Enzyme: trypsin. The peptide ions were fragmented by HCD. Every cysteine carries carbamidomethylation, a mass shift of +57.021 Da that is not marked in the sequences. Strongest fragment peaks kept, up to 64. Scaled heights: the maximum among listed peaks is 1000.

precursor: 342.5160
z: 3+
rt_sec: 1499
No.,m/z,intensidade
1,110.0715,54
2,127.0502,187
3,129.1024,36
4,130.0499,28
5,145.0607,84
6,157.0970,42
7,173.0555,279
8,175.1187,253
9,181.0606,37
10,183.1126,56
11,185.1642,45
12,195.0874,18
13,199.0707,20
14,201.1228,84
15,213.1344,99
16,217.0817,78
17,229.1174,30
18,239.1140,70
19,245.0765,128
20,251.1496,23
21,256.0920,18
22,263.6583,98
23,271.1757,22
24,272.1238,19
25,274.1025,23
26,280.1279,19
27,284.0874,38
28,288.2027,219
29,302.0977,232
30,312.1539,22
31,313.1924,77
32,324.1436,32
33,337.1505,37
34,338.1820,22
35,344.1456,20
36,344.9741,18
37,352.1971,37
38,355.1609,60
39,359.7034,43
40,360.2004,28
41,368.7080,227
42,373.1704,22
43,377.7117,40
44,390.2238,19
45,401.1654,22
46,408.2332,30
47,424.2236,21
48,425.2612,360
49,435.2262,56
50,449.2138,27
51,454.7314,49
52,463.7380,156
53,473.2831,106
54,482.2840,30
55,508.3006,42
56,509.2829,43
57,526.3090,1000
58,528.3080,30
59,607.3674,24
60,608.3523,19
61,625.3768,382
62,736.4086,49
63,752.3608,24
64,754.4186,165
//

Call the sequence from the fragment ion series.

Precursor (3+) at m/z 342.5160: neutral mass 1024.526 Da.

Reading from the C-terminal end, the y series starts at water plus a proton (19.018):
y1 175.1187: +156.1009 = R
y2 288.2027: +113.0840 = L/I
y3 425.2612: +137.0585 = H
y4 526.3090: +101.0478 = T
y5 625.3768: +99.0678 = V
y6 754.4186: +129.0418 = maybe E
From the final y ion to the whole peptide (MH+): 271.11 = perhaps D + R (order unknown)

Reading the b ions from the N-terminus, with a proton (1.007) as the start:
b 157.0970: +156.0897 = perhaps R, or G + V (order unknown)
b 272.1238: +115.0268 = D
b 401.1654: +129.0416 = maybe E

Putting the steps together: [156.0897 Da]D[129.0416 Da]VTHLR. This is not a full sequence. L = Leu or Ile.

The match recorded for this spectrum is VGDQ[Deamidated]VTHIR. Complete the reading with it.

156.0897: VG, 156.090 by calculation
129.0416: Q[Deamidated], 129.043 by calculation
Calculated mass 1024.530 Da; observed 1024.526 Da.

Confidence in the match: very strong, 99%
Peaks accounted for:
y1 175.1187
y2 288.2027
y3 425.2612
y3^2+ 213.1344
y4 526.3090
y4^2+ 263.6583
y5 625.3768
y5^2+ 313.1924
y6 754.4186
y6^2+ 377.7117
y7^2+ 435.2262
y8^2+ 463.7380
b2 157.0970
b3 272.1238
b4 401.1654
y2-NH3 271.1757
y3-NH3 408.2332
y4-H2O 508.3006
y4-NH3 509.2829
y5-H2O 607.3674
y5-NH3 608.3523
y6-H2O 736.4086
y6-H2O^2+ 368.7080
y8-H2O^2+ 454.7314
a2 129.1024
a4 373.1704
internal GD-CO 145.0607
internal GD 173.0555
internal VT-H2O 183.1126
internal VT 201.1228
internal DQ[Deamidated]-CO 217.0817
internal Q[Deamidated]V 229.1174
internal TH 239.1140
internal DQ[Deamidated] 245.0765
internal HI 251.1496
internal GDQ[Deamidated] 302.0977
internal VTH 338.1820
internal DQ[Deamidated]V 344.1456
internal THI 352.1971
imm(H) 110.0715